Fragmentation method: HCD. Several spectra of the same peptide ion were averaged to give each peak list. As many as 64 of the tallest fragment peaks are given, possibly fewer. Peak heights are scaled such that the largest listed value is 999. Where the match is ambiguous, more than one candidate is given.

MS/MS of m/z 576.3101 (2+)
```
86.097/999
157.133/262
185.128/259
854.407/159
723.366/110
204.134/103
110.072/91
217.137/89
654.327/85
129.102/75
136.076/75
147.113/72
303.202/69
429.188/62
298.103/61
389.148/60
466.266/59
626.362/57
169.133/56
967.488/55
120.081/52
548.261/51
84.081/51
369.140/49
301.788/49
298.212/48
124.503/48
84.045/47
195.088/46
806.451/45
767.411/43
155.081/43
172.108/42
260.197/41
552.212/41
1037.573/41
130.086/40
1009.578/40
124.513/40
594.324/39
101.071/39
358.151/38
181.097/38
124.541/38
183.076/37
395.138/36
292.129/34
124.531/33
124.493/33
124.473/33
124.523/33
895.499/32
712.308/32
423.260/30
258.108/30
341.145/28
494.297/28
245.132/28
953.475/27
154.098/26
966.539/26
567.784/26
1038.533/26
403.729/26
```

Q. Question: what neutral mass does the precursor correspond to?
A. 1150.606 Da, found by subtracting 1.00728 from the m/z and multiplying the difference by 2.

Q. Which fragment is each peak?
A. [(147.113, "y1 +K"), (204.134, "y2 +G"), (303.202, "y3 +V"), (466.266, "y4 +Y"), (594.324, "y5 +Q"), (723.366, "y6 +E"), (854.407, "y7 +M"), (967.488, "y8 +I"), (1038.533, "y9 +A"), (185.128, "b2 +LA"), (298.212, "b3 +I"), (129.102, "y1-H2O"), (130.086, "y1-NH3"), (157.133, "a2"), (217.137, "int. IM-CO"), (245.132, "int. IM"), (258.108, "int. EQ"), (292.129, "int. QY"), (389.148, "int. MEQ"), (552.212, "int. MEQY"), (84.045, "immonium E-H2O"), (84.081, "immonium K-NH3"), (86.097, "immonium L/I"), (101.071, "immonium Q"), (136.076, "immonium Y")]

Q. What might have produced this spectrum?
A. LAIMEQYVGK (99%)

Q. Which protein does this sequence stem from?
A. Putative gluconeogenesis factor (ybhK, P75767), residues 240 to 249.

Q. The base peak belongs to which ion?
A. m/z 86.097 is immonium L/I: the immonium ion of leucine or isoleucine.

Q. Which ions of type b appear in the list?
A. b2 and b3.

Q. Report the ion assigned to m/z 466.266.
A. The signal at m/z 466.266 corresponds to y4, namely the last 4 residues (YVGK), charge 1+.